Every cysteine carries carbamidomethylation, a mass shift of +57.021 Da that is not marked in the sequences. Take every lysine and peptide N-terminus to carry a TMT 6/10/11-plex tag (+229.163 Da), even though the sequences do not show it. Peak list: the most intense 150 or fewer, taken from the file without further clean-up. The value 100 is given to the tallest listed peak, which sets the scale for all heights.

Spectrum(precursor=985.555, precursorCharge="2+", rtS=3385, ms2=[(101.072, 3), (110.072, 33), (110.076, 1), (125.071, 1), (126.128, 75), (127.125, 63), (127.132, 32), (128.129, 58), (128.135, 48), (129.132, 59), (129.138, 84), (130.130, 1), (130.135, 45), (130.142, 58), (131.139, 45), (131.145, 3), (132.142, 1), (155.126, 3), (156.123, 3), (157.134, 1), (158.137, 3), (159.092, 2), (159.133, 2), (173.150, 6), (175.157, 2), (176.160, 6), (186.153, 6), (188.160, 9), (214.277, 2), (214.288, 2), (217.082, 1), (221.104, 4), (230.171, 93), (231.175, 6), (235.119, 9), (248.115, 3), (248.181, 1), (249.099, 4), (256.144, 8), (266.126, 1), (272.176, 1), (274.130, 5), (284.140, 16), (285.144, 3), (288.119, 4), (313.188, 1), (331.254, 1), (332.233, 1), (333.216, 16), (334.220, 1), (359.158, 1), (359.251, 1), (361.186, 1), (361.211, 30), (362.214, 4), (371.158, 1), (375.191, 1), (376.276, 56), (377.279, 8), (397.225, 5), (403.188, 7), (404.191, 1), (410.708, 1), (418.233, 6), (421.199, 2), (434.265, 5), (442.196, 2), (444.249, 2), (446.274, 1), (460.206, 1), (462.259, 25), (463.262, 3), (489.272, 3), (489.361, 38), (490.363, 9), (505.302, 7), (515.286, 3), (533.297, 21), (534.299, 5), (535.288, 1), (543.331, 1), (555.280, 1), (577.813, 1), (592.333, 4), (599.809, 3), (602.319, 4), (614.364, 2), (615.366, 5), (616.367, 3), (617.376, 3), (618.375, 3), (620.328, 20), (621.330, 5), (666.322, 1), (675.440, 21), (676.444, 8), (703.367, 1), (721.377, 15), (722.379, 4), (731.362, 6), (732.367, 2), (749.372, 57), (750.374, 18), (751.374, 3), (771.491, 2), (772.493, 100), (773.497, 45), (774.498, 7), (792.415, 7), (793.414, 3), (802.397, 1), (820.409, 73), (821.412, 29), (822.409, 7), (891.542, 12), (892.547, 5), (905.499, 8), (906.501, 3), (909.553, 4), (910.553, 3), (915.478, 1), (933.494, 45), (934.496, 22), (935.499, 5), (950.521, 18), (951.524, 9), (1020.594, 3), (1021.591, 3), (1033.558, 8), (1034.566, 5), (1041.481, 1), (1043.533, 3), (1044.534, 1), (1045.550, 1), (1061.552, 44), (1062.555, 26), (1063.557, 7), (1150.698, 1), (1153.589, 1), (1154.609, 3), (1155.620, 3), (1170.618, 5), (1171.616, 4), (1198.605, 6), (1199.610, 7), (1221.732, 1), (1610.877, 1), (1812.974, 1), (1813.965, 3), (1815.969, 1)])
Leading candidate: MTASEALQHPWLK
Confidence: 99%
Could also be: none in contention
PTMs: only the fixed ones
Elemental formula: C84[13C]8H146N20[15N]2O23S
Calculated monoisotopic mass: 1969.0861 Da
Cleavages seen: 12 of 12
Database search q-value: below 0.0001
From protein: Titin (Ttn, A2ASS6)
Order not fixed by the main ion series: none
Annotation: y1 376.276, y2 489.361, y3 675.440, y4 772.493, y5 909.553, y7 1150.698, y8 1221.732, b1 361.211, b2 462.259, b3 533.297, b4 620.328, b5 749.372, b6 820.409, b7 933.494, b8 1061.552, b9 1198.605, b9^2+ 599.809, y1-17 359.251, y6-17 1020.594, b2-18 444.249, b3-18 515.286, b4-18 602.319, b5-18 731.362, b6-18 802.397, b7-18 915.478, b8-18 1043.533, a1 333.216, a2 434.265, a3 505.302, a4 592.333, a5 721.377, a6 792.415, a7 905.499, a8 1033.558, a9 1170.618, SE internal 217.082, HP internal 235.119, PW-28 internal 256.144, QH internal 266.126, PW internal 284.140, ASE internal 288.119, ALQ internal 313.188, ASEA internal 359.158, PWL internal 397.225, HPW internal 421.199, imm(Q) 101.072, imm(H) 110.072, imm(W) 159.092, whole tag 230.171, reporter ion 126.128, reporter ion 127.125, reporter ion 127.132, reporter ion 128.129, reporter ion 128.135, reporter ion 129.132, reporter ion 129.138, reporter ion 130.130, reporter ion 130.135, reporter ion 130.142, reporter ion 131.139, reporter ion 131.145, reporter ion isotope 132.142, whole tag isotope 231.175, PW internal isotope 285.144, a1 isotope 334.220, b1 isotope 362.214, y1 isotope 377.279, b2 isotope 463.262, y2 isotope 490.363, b3 isotope 534.299, b4 isotope 621.330, y3 isotope 676.444, a5 isotope 722.379, b5-18 isotope 732.367, b5 isotope 750.374, b5 2nd isotope 751.374, y4 isotope 773.497, y4 2nd isotope 774.498, a6 isotope 793.414, b6 isotope 821.412, b6 2nd isotope 822.409, a7 isotope 906.501, y5 isotope 910.553, b7 isotope 934.496, b7 2nd isotope 935.499, y6-17 isotope 1021.591, a8 isotope 1034.566, b8-18 isotope 1044.534, b8 isotope 1062.555, b8 2nd isotope 1063.557, a9 isotope 1171.616, b9 isotope 1199.610

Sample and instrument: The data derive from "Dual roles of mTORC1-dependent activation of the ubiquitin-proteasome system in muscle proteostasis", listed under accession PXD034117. The sample was prepared from Mus musculus. The digestion used trypsin. Instrument: Q Exactive HF.